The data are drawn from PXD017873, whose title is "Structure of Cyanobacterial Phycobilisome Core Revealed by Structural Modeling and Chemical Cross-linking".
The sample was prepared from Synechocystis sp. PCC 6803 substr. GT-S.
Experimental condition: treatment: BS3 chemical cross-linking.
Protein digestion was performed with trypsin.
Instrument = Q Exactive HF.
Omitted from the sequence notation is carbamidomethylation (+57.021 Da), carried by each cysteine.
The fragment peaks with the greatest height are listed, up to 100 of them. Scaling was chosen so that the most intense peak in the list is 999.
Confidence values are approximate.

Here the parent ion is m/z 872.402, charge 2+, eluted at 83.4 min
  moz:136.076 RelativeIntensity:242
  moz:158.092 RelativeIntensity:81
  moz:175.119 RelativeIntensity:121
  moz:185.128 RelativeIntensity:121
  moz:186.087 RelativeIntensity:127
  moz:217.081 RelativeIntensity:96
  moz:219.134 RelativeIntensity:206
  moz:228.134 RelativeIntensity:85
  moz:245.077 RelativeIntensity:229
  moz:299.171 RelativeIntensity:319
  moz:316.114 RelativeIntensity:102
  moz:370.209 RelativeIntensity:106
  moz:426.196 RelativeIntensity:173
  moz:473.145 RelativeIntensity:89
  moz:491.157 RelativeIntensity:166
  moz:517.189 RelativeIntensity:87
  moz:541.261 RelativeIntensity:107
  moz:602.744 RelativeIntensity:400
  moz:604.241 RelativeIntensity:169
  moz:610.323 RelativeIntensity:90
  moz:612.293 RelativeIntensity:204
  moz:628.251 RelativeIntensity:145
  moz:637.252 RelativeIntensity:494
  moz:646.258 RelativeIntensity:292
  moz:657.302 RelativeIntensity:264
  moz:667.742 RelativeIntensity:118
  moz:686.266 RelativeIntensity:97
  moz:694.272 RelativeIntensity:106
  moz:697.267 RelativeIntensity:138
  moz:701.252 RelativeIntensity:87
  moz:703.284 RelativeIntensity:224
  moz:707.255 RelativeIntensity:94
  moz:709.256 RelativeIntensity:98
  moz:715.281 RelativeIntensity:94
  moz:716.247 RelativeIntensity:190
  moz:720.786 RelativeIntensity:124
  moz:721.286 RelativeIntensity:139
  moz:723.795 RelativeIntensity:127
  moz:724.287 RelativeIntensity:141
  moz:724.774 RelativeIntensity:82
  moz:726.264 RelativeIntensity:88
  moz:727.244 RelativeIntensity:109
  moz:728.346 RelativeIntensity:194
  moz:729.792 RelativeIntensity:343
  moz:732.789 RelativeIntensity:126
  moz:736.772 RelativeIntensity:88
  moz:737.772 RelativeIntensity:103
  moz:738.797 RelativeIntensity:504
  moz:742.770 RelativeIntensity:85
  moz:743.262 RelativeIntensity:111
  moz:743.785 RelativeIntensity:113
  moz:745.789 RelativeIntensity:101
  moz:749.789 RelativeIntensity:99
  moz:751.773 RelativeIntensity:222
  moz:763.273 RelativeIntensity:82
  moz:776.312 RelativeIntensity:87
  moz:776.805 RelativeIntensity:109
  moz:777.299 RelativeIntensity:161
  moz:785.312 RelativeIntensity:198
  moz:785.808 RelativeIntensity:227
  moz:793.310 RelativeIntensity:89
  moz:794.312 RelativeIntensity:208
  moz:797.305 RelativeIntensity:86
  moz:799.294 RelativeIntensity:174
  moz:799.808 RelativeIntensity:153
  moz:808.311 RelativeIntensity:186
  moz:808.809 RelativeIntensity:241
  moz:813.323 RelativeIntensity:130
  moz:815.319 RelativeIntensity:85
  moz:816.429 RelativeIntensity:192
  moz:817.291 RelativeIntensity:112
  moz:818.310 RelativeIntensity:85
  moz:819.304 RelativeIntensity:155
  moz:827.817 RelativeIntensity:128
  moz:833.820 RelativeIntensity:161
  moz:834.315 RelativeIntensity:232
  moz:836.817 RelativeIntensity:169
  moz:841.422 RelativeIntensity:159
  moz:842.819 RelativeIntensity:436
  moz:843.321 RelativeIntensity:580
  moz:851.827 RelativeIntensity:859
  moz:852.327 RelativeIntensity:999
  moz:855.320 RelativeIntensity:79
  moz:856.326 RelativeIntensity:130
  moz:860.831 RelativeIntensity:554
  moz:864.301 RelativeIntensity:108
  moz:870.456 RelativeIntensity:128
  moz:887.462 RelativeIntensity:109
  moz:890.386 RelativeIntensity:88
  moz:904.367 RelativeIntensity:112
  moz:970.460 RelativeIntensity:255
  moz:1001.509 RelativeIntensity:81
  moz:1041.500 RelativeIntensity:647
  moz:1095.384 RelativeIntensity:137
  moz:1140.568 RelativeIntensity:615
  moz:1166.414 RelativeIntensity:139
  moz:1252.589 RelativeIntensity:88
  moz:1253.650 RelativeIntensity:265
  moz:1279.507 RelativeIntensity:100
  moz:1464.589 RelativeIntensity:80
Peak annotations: {"y9": 1041.500, "y10": 1140.568, "y11": 1253.650, "y5": 657.302, "y8": 970.460, "immonium Y": 136.076, "y6": 728.346, "b6": 604.241, "b5": 491.157, "y7": 841.422, "y1": 175.119, "b5-H2O": 473.145, "y1-NH3": 158.092}
Possible identities:
#1 GDCSAIVAEIAGYFDR (99%)
Theoretical neutral mass: 1742.7934 Da; Backbone bonds with an ion: 8 of 15; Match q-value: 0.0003; From protein: C-phycocyanin beta subunit (cpcB, Q54714); Location: 151-166; Taxon: Synechocystis sp.; Precursor neutral mass: 1742.789 Da; Residues the ladder does not order: G1-A5, G12-D15